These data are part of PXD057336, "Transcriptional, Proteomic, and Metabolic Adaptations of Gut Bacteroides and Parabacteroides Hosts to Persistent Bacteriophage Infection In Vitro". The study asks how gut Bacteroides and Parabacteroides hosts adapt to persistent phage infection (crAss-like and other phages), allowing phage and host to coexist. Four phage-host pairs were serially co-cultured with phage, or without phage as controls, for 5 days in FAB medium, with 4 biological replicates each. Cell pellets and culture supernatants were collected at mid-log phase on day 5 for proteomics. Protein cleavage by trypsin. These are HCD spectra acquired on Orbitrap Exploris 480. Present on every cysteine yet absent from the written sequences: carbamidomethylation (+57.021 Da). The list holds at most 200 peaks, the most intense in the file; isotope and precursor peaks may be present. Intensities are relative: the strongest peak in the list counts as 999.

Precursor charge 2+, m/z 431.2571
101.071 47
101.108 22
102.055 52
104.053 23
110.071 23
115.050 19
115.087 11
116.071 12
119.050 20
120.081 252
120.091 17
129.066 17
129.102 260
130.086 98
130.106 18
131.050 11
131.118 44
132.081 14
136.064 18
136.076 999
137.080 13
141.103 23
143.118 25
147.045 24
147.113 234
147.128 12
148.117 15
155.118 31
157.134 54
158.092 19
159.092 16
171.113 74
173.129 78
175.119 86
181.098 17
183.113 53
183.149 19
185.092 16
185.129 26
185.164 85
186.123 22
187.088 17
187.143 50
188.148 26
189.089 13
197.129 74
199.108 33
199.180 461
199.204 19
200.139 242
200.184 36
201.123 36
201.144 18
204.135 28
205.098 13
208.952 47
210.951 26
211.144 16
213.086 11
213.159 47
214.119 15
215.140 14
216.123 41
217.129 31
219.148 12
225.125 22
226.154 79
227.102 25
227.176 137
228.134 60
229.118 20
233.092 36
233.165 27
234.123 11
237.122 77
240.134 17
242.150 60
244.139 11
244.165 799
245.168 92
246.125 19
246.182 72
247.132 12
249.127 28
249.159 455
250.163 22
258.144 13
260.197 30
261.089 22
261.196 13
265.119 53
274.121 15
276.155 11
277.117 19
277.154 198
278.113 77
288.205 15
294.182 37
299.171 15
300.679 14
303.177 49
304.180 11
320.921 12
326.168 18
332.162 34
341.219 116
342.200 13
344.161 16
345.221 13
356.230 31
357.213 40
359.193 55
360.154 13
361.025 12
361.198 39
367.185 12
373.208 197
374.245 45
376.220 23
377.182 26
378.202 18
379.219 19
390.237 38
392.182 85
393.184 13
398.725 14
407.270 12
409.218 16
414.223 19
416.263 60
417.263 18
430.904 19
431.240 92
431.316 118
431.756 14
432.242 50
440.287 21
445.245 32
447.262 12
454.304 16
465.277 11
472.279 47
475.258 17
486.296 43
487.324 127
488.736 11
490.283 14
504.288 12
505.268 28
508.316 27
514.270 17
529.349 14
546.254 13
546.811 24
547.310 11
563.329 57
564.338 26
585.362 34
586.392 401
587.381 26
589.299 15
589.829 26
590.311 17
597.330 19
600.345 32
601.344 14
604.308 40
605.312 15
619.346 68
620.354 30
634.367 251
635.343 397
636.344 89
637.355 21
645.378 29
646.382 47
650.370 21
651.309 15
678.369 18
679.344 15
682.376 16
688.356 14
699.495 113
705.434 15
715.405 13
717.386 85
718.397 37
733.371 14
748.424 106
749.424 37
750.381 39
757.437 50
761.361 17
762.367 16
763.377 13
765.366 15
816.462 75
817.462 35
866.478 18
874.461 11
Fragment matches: 101.108 Imm-K, 129.102 y1-H2O, 130.086 y1-NH3, 130.106 y1-H2O iso1, 136.076 Imm-Y, 137.080 Imm-Y iso1, 147.113 y1, 148.117 y1 iso1, 199.180 a2, 200.184 a2 iso1, 226.154 y2-H2O, 227.176 b2, 244.165 y2, 245.168 y2 iso1, 359.193 y3, 390.237 b3, 392.182 internal-YID, 393.184 internal-YID iso1, 472.279 y4, 505.268 internal-LYID, 600.345 b5-H2O, 601.344 b5-H2O iso1, 635.343 y5, 636.344 y5 iso1, 715.405 b6, 748.424 y6, 749.424 y6 iso1
Peptide: LLYIDPK [99%]
Mods: none | Elemental formula: C42H68N8O11 | Mass error: -1.3 ppm | Share of listed intensity explained: 38% | Cleavages seen: 6 of 6 | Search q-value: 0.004 | Residues whose order the peaks leave open: none